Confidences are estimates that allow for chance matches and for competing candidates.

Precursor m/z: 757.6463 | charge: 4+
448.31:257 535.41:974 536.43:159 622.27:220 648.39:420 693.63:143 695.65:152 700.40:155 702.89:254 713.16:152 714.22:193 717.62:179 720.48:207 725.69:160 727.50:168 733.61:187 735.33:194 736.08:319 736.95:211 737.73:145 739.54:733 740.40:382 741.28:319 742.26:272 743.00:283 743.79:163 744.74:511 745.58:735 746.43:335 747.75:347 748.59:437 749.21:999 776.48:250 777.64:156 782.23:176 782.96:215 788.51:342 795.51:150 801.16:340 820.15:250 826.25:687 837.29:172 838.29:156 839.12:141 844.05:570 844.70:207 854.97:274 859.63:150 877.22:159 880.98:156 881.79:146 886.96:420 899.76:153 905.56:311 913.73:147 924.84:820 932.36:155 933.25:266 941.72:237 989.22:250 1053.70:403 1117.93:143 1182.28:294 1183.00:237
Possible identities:
  QQLEEEIQALNREKGDIQEQLSSVSR [90%]
PTMs: none
Precursor mass error: +9.6 ppm
Backbone bonds with an ion: 11 of 25
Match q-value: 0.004
Order not fixed by the main ion series: E6-R12, E13-D16, I17-Q18, S23-R26
Assignments: 448.31 = y4, 535.41 = y5, 536.43 = y5 iso1, 648.39 = y6, 776.48 = y7, 777.64 = y7 iso1, 788.51 = y14²⁺, 801.16 = y21³⁺, 844.05 = y22³⁺, 886.96 = y23³⁺, 905.56 = y8, 924.84 = y24³⁺, 941.72 = b16²⁺, 989.22 = b17-H2O²⁺

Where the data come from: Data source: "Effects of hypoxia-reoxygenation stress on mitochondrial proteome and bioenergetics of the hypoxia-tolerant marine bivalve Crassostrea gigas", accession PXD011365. Source organism: Magallana gigas. Recorded for this sample: material: gill mitochondria. Proteolysis: trypsin. Ions fragmented via CID. MS2 resolution: low (0.5 m/z tolerance).